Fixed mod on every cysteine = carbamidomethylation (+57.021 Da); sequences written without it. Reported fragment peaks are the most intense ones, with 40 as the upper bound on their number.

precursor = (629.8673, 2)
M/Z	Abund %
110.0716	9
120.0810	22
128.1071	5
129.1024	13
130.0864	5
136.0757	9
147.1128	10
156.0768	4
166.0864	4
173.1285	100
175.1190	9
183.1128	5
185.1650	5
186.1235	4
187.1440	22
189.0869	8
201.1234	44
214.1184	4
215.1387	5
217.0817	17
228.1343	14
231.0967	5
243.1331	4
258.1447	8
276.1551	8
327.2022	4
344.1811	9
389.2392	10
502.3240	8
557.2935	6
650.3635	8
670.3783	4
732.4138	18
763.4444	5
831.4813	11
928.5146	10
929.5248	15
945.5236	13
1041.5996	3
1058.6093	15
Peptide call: TVLNVTELLEK [very strong]
PTMs: none | Formula: C56H99N13O19 | Precursor error: +1.6 ppm | Explained intensity: 66% | Cleavages seen: 8 of 10 | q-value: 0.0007 | Measured neutral mass: 1257.720 Da | Residues the ladder does not order: T1-V2, T6-E7
Fragment ions: y1-H2O = 129.1024 | y1-NH3 = 130.0864 | y1 = 147.1128 | a2 = 173.1285 | b2-H2O = 183.1128 | internal NV-CO = 186.1235 | b2 = 201.1234 | internal NV = 214.1184 | internal EL-CO = 215.1387 | internal LN = 228.1343 | internal TE = 231.0967 | internal EL = 243.1331 | y2-H2O = 258.1447 | y2 = 276.1551 | internal VLN = 327.2022 | internal TEL = 344.1811 | y3 = 389.2392 | y4 = 502.3240 | y6 = 732.4138 | y7 = 831.4813 | y8 = 945.5236 | y9 = 1058.6093

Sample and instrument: Species listed for the study: Spodoptera frugiperda and Trichoplusia ni. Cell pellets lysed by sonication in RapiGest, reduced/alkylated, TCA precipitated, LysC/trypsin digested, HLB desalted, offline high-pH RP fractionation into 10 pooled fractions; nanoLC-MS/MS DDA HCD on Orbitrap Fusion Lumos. Sample details: strain: Sf21; material: cells; extract: tryptic peptides, high pH reversed-phase prefractionated; method: MaxQuant Andromeda peak list, HCD FTMS. The digestion used trypsin. Charge deconvolution was applied to those fragments whose charge was readable.